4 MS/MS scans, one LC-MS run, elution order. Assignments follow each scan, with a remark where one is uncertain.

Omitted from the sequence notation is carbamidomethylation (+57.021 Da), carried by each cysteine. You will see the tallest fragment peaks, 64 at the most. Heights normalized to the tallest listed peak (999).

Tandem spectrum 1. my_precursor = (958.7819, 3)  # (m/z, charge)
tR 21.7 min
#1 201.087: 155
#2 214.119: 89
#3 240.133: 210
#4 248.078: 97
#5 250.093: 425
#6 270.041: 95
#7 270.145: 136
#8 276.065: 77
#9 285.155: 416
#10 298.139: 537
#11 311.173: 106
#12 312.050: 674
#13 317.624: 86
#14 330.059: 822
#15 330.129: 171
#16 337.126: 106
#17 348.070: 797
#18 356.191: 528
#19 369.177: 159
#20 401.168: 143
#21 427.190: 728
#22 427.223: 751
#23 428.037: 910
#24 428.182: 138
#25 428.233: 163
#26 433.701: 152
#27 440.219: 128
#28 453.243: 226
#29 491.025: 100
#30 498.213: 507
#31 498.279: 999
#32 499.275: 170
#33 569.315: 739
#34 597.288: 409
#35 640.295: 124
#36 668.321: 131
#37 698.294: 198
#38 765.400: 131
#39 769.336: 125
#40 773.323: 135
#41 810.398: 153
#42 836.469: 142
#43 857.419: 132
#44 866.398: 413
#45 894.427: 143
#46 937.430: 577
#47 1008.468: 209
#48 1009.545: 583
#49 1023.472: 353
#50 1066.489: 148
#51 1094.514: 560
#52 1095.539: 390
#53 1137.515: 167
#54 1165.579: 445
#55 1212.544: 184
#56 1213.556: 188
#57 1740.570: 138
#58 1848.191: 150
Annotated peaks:
mz,ion
427.223,b6+
569.315,b8+
356.191,b5+
1165.579,b14+
285.155,b4+
1213.556,y13+ isotope
1212.544,y13+
836.469,b11+
773.323,y8+
214.119,b3+
Rank 1: AAAAAAAAPAVEEAPAEEAPAAEAPAEEAAEG (0.90)
Modifications: none
Intensity explained: 20%
Neutral mass: 2873.324 Da

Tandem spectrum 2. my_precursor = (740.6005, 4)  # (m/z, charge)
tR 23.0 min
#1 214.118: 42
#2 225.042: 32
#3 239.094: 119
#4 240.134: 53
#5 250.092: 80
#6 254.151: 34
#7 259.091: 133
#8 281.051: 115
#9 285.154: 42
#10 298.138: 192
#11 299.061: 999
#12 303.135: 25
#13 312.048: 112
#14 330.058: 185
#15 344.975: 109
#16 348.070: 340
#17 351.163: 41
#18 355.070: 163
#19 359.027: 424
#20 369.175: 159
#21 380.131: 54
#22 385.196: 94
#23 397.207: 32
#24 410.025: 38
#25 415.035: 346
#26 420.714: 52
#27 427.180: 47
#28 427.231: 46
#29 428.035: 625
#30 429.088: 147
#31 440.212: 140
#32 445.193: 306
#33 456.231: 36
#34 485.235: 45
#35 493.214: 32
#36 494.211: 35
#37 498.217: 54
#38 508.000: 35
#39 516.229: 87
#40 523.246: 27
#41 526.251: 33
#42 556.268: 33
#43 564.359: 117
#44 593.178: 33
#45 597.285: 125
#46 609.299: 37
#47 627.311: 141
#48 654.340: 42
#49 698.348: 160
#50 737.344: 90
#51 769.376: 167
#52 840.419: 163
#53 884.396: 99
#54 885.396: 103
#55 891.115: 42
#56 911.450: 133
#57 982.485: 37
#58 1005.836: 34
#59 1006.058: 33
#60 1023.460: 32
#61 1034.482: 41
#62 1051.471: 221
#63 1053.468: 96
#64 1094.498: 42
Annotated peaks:
mz,ion
445.193,y4+
298.138,internal EAP
769.376,b10+
840.419,b11+
698.348,b9+
369.175,internal EAPA
627.311,b8+
440.212,internal PAAEA
911.450,b12+
259.091,y2-H2O+
597.285,internal PAVEEA
885.396,y9+ isotope
884.396,y9+
516.229,y5+
498.217,y5-H2O+
240.134,internal AAP
427.180,y4-H2O+
485.235,b6+
214.118,b3+
285.154,b4+
982.485,b13+
609.299,b8-H2O+
556.268,b7+
526.251,internal PAVEE
397.207,internal PAVE
Rank 1: AAAAEAAAAAAAAPAVEEAPAEEAPAAEAPAEE (0.90)
Modifications: none
Intensity explained: 33%
Neutral mass: 2958.373 Da

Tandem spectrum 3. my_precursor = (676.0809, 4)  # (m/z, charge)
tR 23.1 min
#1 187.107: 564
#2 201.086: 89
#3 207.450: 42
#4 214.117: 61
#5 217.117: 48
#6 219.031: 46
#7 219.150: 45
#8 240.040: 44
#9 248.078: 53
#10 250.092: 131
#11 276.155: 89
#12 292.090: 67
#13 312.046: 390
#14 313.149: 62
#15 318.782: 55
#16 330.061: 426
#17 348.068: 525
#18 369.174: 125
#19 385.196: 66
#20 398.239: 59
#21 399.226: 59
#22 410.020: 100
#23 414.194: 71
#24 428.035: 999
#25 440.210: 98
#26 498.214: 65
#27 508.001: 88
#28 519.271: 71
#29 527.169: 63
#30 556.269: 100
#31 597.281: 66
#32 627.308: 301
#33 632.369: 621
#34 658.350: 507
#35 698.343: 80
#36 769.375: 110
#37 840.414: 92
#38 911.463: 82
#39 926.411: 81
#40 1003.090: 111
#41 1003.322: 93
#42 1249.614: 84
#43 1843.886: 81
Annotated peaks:
mz,ion
187.107,y2+
627.308,b8+
369.174,y4-H2O+
769.375,b10+
556.269,b7+
440.210,y5-H2O+
840.414,b11+
911.463,b12+
1843.886,y20-H2O+
698.343,b9+
414.194,b5+
597.281,internal PAVEEA
498.214,internal PAEEA
214.117,b3+
Rank 1: AAAAEAAAAAAAAPAVEEAPAEEAPAAEAPA (0.90)
Modifications: none
Intensity explained: 27%
Neutral mass: 2700.294 Da

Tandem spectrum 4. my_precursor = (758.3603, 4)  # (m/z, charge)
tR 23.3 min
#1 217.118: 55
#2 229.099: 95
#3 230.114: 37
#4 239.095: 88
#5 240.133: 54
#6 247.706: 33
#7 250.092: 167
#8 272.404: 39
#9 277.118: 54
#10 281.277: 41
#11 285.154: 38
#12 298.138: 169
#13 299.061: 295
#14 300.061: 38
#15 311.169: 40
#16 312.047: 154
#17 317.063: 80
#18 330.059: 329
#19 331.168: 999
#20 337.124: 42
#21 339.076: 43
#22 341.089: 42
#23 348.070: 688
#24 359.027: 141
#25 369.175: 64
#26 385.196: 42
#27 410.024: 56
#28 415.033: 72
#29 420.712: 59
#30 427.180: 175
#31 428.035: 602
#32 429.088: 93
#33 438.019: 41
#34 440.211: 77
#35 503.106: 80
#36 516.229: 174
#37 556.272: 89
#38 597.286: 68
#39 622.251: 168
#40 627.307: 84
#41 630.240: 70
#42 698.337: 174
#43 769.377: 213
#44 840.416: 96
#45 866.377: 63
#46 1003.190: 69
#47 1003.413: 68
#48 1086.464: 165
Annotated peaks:
mz,ion
769.377,b10+
516.229,y5+
698.337,b9+
840.416,b11+
556.272,b7+
627.307,b8+
285.154,b4+
Rank 1: AAAAEAAAAAAAAPAVEEAPAEEAPAAEAPAEEA (0.60)
Neutral mass: 3029.412 Da

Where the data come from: Sample from Caulobacter vibrioides NA1000. Experimental condition: strain: NA1000; material: cells; genotype: wild type; time: exponential phase; medium: PYE; extract: SCX fraction, IMAC phosphopeptide enrichment. Enzyme used for proteolysis: trypsin. Instrument = Q Exactive; fragmentation = HCD.